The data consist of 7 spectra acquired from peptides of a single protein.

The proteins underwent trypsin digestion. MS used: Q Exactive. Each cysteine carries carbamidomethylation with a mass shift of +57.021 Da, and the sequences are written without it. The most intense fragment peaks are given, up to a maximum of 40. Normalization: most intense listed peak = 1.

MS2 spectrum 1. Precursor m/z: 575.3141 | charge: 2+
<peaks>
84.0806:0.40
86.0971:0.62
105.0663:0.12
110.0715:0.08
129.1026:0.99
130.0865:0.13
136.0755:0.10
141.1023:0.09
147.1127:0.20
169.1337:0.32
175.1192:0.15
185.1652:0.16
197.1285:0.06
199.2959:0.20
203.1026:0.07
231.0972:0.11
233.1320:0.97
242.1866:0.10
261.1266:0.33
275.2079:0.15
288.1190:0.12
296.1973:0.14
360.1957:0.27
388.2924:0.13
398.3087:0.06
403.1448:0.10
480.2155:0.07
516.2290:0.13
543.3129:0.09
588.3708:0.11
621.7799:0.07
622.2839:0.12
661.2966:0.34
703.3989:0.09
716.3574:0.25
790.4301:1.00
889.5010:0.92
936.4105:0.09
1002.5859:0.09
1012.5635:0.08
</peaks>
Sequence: M(ox)LVSDAELKK (0.99)
Marked peaks: [(147.1127, "y1"), (275.2079, "y2"), (388.2924, "y3"), (588.3708, "y5"), (703.3989, "y6"), (790.4301, "y7"), (889.5010, "y8"), (1002.5859, "y9"), (261.1266, "b2"), (360.1957, "b3"), (129.1026, "y1-H2O"), (130.0865, "y1-NH3"), (197.1285, "b2-CH4SO"), (296.1973, "b3-CH4SO"), (233.1320, "a2"), (543.3129, "p-CH4SO++"), (242.1866, "internal LK"), (403.1448, "internal SDAE"), (84.0806, "imm K-NH3"), (86.0971, "imm L/I")]

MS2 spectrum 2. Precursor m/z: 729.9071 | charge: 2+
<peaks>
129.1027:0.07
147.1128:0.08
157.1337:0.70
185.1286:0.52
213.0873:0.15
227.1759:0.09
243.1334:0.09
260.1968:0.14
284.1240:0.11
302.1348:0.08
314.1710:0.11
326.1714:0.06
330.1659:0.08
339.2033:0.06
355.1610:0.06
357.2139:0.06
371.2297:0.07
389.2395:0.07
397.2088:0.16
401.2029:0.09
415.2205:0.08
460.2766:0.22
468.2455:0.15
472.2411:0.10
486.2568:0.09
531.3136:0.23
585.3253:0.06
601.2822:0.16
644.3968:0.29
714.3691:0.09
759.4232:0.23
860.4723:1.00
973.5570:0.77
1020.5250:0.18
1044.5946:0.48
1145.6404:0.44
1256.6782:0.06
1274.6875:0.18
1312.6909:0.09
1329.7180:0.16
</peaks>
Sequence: ALETAITDLAAELK (0.99)
Marked peaks: [(147.1128, "y1"), (260.1968, "y2"), (389.2395, "y3"), (460.2766, "y4"), (531.3136, "y5"), (644.3968, "y6"), (759.4232, "y7"), (860.4723, "y8"), (973.5570, "y9"), (1044.5946, "y10"), (1145.6404, "y11"), (1274.6875, "y12"), (185.1286, "b2"), (314.1710, "b3"), (415.2205, "b4"), (486.2568, "b5"), (1312.6909, "b13"), (129.1027, "y1-H2O"), (371.2297, "y3-H2O"), (1256.6782, "y12-H2O"), (397.2088, "b4-H2O"), (468.2455, "b5-H2O"), (157.1337, "a2"), (243.1334, "internal LE"), (284.1240, "internal ETA-H2O"), (302.1348, "internal ETA"), (330.1659, "internal ITD"), (401.2029, "internal AITD")]

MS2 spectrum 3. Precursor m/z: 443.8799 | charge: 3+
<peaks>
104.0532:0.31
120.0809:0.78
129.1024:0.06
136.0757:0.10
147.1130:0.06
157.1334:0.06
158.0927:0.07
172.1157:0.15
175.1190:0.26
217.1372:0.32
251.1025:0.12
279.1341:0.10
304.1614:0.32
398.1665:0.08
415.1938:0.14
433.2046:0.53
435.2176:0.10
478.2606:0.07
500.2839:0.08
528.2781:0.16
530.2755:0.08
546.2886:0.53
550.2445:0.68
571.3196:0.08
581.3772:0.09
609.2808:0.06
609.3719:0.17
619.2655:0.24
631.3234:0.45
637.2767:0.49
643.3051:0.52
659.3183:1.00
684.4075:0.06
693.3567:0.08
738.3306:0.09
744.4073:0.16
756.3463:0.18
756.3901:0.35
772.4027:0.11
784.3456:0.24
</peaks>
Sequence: RFMDSFIEER (0.99)
Marked peaks: [(175.1190, "y1"), (304.1614, "y2"), (433.2046, "y3"), (546.2886, "y4"), (693.3567, "y5"), (435.2176, "b3"), (550.2445, "b4"), (637.2767, "b5"), (784.3456, "b6"), (158.0927, "y1-NH3"), (415.1938, "y3-H2O"), (528.2781, "y4-H2O"), (619.2655, "b5-H2O"), (609.2808, "a5"), (756.3463, "a6"), (104.0532, "imm M"), (120.0809, "imm F")]

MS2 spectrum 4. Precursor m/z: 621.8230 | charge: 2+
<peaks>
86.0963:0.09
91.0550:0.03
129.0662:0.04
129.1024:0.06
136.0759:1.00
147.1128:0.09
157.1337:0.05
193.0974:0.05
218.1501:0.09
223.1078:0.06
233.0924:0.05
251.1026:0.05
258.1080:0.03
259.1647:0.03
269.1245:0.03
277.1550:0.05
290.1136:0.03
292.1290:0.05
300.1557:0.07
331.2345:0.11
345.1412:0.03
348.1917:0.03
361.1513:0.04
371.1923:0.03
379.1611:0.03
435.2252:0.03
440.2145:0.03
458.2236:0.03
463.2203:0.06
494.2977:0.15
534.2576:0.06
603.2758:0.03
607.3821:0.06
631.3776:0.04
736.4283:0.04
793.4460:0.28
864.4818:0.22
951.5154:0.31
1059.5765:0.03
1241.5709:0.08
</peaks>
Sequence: AGYSAGEIYLAK (0.99)
Marked peaks: [(147.1128, "y1"), (218.1501, "y2"), (331.2345, "y3"), (494.2977, "y4"), (607.3821, "y5"), (736.4283, "y6"), (793.4460, "y7"), (864.4818, "y8"), (951.5154, "y9"), (129.0662, "b2"), (292.1290, "b3"), (379.1611, "b4"), (129.1024, "y1-H2O"), (361.1513, "b4-H2O"), (223.1078, "internal YS-CO"), (233.0924, "internal YS-H2O"), (251.1026, "internal YS"), (258.1080, "internal AGE"), (277.1550, "internal IY"), (300.1557, "internal GEI"), (345.1412, "internal SAGE"), (348.1917, "internal YLA"), (371.1923, "internal AGEI"), (463.2203, "internal GEIY"), (86.0963, "imm L/I"), (136.0759, "imm Y")]

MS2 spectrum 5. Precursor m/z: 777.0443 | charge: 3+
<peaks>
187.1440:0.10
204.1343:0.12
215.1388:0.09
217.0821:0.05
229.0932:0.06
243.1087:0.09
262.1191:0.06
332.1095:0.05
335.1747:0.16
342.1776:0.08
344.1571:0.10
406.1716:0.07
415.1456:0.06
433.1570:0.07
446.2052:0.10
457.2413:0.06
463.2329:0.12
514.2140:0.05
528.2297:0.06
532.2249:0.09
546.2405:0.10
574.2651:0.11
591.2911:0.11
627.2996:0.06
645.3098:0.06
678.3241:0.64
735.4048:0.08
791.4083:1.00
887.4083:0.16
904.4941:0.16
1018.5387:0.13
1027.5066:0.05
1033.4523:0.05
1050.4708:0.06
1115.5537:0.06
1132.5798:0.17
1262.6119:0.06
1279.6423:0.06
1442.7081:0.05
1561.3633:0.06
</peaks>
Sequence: ITDSEVNQYFNNILSQQMGK (0.99)
Marked peaks: [(204.1343, "y2"), (335.1747, "y3"), (463.2329, "y4"), (591.2911, "y5"), (678.3241, "y6"), (791.4083, "y7"), (904.4941, "y8"), (1018.5387, "y9"), (1132.5798, "y10"), (1279.6423, "y11"), (1442.7081, "y12"), (215.1388, "b2"), (546.2405, "b5"), (645.3098, "b6"), (887.4083, "b8"), (1050.4708, "b9"), (446.2052, "y4-NH3"), (574.2651, "y5-NH3"), (1115.5537, "y10-NH3"), (1262.6119, "y11-NH3"), (528.2297, "b5-H2O"), (627.2996, "b6-H2O"), (1033.4523, "b9-NH3"), (187.1440, "a2"), (217.0821, "internal TD"), (229.0932, "internal NN"), (243.1087, "internal NQ"), (262.1191, "internal FN"), (332.1095, "internal DSE"), (342.1776, "internal VNQ"), (344.1571, "internal SQQ"), (406.1716, "internal NQY"), (433.1570, "internal TDSE"), (457.2413, "internal LSQQ")]

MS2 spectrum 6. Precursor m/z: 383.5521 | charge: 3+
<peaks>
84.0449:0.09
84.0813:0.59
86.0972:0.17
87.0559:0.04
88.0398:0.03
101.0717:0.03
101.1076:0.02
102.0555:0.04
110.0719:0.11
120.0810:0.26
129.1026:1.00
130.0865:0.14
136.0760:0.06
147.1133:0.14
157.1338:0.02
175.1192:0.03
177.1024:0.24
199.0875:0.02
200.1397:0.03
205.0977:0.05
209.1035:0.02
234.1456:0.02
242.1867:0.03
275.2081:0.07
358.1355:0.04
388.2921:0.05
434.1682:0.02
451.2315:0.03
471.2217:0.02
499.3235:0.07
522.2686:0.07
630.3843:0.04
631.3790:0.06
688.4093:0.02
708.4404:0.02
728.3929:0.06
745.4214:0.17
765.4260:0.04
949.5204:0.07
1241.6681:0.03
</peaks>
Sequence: AKGFNDQLKK (0.99)
Marked peaks: [(147.1133, "y1"), (275.2081, "y2"), (388.2921, "y3"), (631.3790, "y5"), (745.4214, "y6"), (949.5204, "y8"), (200.1397, "b2"), (129.1026, "y1-H2O"), (130.0865, "y1-NH3"), (499.3235, "y4-NH3"), (728.3929, "y6-NH3"), (120.0810, "b3-H2O++"), (358.1355, "internal NDQ"), (434.1682, "internal GFND"), (471.2217, "internal NDQL"), (84.0449, "imm Q-NH3"), (84.0813, "imm K-NH3"), (86.0972, "imm L/I"), (87.0559, "imm N"), (88.0398, "imm D"), (101.0717, "imm Q"), (101.1076, "imm K")]

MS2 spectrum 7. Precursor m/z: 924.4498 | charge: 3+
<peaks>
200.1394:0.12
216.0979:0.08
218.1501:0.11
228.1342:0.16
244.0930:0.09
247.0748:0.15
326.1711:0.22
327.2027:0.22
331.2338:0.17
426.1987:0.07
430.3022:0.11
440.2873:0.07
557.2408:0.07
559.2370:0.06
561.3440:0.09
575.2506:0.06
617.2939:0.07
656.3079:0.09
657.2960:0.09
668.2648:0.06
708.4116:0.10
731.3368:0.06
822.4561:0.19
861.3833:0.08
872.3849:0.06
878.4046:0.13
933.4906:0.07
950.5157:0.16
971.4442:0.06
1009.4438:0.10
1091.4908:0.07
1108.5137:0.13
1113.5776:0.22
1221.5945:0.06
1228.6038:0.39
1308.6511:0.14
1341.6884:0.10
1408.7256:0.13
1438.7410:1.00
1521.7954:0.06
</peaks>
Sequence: MDINTVSEVNETPLDYQNFMVLAK (0.99)
Marked peaks: [(218.1501, "y2"), (331.2338, "y3"), (430.3022, "y4"), (561.3440, "y5"), (708.4116, "y6"), (822.4561, "y7"), (950.5157, "y8"), (1113.5776, "y9"), (1228.6038, "y10"), (1341.6884, "y11"), (1438.7410, "y12"), (247.0748, "b2"), (575.2506, "b5"), (200.1394, "y2-H2O"), (933.4906, "y8-NH3"), (557.2408, "b5-H2O"), (656.3079, "b6-H2O"), (657.2960, "b6-NH3"), (872.3849, "b8-H2O"), (971.4442, "b9-H2O"), (216.0979, "internal NT"), (228.1342, "internal IN"), (244.0930, "internal NE"), (326.1711, "internal PLD"), (617.2939, "internal PLDYQ"), (731.3368, "internal PLDYQN")]

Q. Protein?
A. Basic membrane protein (tpn39b, A0A0B7GTT8, Treponema phagedenis).

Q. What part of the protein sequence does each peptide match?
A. RFMDSFIEER (65-74), ITDSEVNQYFNNILSQQMGK (87-106), AKGFNDQLKK (210-219), AGYSAGEIYLAK (237-248), MDINTVSEVNETPLDYQNFMVLAK (269-292), ALETAITDLAAELK (328-341), MLVSDAELKK (348-357).

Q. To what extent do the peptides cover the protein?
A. Coverage: 100 of 361 residues, 28%.